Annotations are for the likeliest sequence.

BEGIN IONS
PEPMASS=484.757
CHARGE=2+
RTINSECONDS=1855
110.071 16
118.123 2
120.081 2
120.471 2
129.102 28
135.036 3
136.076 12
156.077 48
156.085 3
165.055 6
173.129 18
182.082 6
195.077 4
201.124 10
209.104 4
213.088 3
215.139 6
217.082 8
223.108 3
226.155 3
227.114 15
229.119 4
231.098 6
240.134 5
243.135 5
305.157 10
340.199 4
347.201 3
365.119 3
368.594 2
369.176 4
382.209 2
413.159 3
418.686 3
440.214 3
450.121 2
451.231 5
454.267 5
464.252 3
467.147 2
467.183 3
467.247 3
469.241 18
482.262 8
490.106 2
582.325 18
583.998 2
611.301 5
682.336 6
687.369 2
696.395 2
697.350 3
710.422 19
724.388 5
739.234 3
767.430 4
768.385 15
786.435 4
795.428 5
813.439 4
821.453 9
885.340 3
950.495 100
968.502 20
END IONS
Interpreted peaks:
* 110.071 = imm H
* 156.077 = y1
* 209.104 = y2-18
* 227.114 = y2
* 231.098 = a2
* 340.199 = y3
* 347.201 = y6-17^2+
* 369.176 = b3-18
* 451.231 = y4-18
* 469.241 = y4
* 482.262 = b4-18
* 582.325 = y5
* 611.301 = b5-18
* 710.422 = y6
* 724.388 = b6-18
* 795.428 = b7-18
* 813.439 = b7
* 821.453 = y7-18
* 968.502 = precursor
Proposed peptide: EEKIEIAH
Probability: 99%
Could also be: none found
PTMs: none | Elemental formula: C42H69N11O15 | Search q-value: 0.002 | Protein match: Lon protease homolog 2, peroxisomal (LONP2, Q86WA8) | Position in protein: 516-523 | Taxon: Homo sapiens

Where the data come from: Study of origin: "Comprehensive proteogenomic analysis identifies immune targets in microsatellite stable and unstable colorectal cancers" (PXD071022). Species: Homo sapiens. Sample conditions: material: primary tumor tissue (large intestine); clinical group: colorectal adenocarcinoma; extract: HLA class I peptides (W6/32 immunoprecipitation). The workflow contained no protease digestion step. Analysis was carried out on Orbitrap Ascend.